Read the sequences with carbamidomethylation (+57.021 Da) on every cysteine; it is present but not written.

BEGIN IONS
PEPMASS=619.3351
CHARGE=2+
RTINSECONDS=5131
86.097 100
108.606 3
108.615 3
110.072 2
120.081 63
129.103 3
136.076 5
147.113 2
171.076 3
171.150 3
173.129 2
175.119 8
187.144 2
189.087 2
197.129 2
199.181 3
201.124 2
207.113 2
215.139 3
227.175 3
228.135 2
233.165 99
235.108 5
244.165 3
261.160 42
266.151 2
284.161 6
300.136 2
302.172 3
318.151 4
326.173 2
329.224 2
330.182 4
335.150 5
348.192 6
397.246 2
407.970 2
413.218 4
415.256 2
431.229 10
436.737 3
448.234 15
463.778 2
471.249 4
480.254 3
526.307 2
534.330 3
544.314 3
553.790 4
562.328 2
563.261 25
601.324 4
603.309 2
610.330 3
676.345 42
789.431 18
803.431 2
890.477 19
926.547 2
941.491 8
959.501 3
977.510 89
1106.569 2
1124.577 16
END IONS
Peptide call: IFSTLLDLCR - 99%
Formula: C55H92N14O16S
Monoisotopic mass: 1236.6536 Da
Matched intensity: 89%
Cleavages seen: 9 of 9
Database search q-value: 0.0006
Protein: Eukaryotic translation initiation factor 3 subunit M (WBGene00305054, A0A8R1V516)
Location: 129-138
Organism: Pristionchus pacificus
Peaks accounted for: y1+ = 175.12; y2+ = 335.15; y3+ = 448.23; y4+ = 563.26; y5+ = 676.35; y6+ = 789.43; y7+ = 890.48; y8+ = 977.51; y9+ = 1124.58; b2+ = 261.16; b3+ = 348.19; b5+ = 562.33; y7-H2O++ = 436.74; y8-H2O+ = 959.50; y8-H2O++ = 480.25; y9-H2O+ = 1106.57; y9-H2O++ = 553.79; b3-H2O+ = 330.18; b4-H2O+ = 431.23; b5-H2O+ = 544.31; a2+ = 233.17; a5+ = 534.33; precursor-H2O++ = 610.33; internal ST-H2O = 171.08; internal TL-CO = 187.14; internal ST = 189.09; internal TL-H2O = 197.13; internal LL-CO = 199.18; internal FS-CO = 207.11; internal TL = 215.14; internal LL = 227.18; internal FS = 235.11; internal STL-H2O = 284.16; internal STL = 302.17; internal STLL = 415.26; imm L/I = 86.10; imm F = 120.08

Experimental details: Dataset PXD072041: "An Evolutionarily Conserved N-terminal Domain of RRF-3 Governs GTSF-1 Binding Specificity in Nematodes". Species in the dataset: Caenorhabditis briggsae and Pristionchus pacificus. The proteins had been digested by trypsin. Precursors were fragmented using HCD; instrument: Q Exactive Plus.